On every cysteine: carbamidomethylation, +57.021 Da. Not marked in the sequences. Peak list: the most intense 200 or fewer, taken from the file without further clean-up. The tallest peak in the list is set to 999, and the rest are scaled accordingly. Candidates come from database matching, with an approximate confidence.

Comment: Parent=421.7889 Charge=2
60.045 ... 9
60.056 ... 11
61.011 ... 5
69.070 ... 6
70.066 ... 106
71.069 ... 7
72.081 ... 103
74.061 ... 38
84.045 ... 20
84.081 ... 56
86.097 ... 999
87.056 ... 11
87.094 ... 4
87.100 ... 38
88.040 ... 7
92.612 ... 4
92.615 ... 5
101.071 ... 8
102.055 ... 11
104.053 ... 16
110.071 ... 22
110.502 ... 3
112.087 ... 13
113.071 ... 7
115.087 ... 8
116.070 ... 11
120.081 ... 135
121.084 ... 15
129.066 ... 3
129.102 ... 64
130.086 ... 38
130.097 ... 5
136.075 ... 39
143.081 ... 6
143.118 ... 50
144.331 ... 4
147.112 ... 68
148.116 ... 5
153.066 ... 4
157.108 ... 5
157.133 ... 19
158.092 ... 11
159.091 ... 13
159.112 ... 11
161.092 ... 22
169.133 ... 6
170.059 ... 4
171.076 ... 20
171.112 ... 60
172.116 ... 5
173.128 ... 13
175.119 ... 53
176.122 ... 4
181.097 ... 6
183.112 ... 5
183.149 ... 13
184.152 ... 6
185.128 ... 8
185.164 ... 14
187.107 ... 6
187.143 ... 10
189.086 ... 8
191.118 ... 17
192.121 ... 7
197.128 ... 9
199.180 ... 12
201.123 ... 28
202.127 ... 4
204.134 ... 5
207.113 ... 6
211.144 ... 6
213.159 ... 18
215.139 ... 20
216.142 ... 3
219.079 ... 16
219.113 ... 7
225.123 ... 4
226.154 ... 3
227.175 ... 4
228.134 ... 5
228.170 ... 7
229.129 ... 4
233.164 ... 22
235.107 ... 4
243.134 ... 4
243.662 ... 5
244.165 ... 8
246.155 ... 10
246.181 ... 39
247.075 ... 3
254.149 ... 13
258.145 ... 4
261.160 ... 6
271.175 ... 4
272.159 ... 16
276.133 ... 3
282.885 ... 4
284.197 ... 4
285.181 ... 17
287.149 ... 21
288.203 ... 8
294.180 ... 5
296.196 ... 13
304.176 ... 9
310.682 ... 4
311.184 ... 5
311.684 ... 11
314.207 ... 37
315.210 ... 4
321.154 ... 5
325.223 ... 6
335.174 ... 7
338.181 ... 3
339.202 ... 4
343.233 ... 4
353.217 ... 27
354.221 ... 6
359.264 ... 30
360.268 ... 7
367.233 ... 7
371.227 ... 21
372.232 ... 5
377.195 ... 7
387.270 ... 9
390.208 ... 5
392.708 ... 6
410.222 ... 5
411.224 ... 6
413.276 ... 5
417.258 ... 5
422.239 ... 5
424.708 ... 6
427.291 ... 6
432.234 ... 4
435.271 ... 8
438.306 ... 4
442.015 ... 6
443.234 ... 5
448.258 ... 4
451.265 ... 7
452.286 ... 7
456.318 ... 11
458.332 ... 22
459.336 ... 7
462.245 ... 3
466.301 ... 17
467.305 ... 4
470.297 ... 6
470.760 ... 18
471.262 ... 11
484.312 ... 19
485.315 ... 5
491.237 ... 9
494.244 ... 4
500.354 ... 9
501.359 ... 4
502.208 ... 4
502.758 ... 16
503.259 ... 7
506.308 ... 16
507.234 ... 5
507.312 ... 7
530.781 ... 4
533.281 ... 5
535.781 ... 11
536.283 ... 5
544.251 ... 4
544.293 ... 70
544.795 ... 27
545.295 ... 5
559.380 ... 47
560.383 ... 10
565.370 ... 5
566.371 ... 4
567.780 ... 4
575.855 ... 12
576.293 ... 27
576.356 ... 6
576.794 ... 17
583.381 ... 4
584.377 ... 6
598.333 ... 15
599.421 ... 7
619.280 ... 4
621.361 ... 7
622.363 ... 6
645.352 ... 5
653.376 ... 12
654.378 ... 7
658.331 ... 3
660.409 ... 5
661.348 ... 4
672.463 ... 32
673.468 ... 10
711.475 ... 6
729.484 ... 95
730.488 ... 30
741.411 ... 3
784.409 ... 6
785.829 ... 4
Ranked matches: {"LGLTVLVK": "near certain, 99%"}
Mods: none; Chemical formula: C40H75N9O10; Calculated mass: 841.5637 Da; Matched intensity: 58%; Backbone bonds with an ion: 7 of 7; Organism: Sparus aurata; Measured neutral mass: 841.563 Da; Residues whose order the peaks leave open: none
Peak labels:
mz,ion
147.11,y1+ +K
246.18,y2+ +V
359.26,y3+ +L
458.33,y4+ +V
559.38,y5+ +T
672.46,y6+ +L
729.48,y7+ +G
171.11,b2+ +LG
284.20,b3+ +L
484.31,b5+ +TV
129.10,y1-H2O+
130.09,y1-NH3+
228.17,y2-H2O+
711.48,y7-H2O+
367.23,b4-H2O+
466.30,b5-H2O+
143.12,a2+
456.32,a5+
413.28,precursor-NH3++
173.13,internal TV-CO
183.11,internal TV-H2O
185.16,internal VL-CO
187.14,internal LT-CO
197.13,internal LT-H2O
201.12,internal TV
213.16,internal VL
215.14,internal LT
254.15,internal GLT-H2O
272.16,internal GLT
296.20,internal LTV-H2O
314.21,internal LTV
371.23,internal GLTV
427.29,internal LTVL
72.08,imm. V
74.06,imm. T
84.08,imm. K-NH3
86.10,imm. L/I
87.10,imm. L/I iso1
148.12,y1+ iso1
172.12,b2+ iso1
202.13,internal TV iso1
216.14,internal LT iso1
315.21,internal LTV iso1
360.27,y3+ iso1
372.23,internal GLTV iso1
459.34,y4+ iso1
467.31,b5-H2O+ iso1
485.32,b5+ iso1
560.38,y5+ iso1
673.47,y6+ iso1
730.49,y7+ iso1

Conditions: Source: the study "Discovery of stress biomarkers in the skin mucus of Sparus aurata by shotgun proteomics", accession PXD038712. Origin (species): Sparus aurata. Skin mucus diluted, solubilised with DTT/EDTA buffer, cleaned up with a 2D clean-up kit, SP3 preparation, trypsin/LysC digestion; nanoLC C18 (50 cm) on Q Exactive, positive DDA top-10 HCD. Experimental condition: material: skin mucus; treatment: hypoxia. Proteins were subjected to digestion with trypsin. Measurements were performed with Q Exactive as the instrument.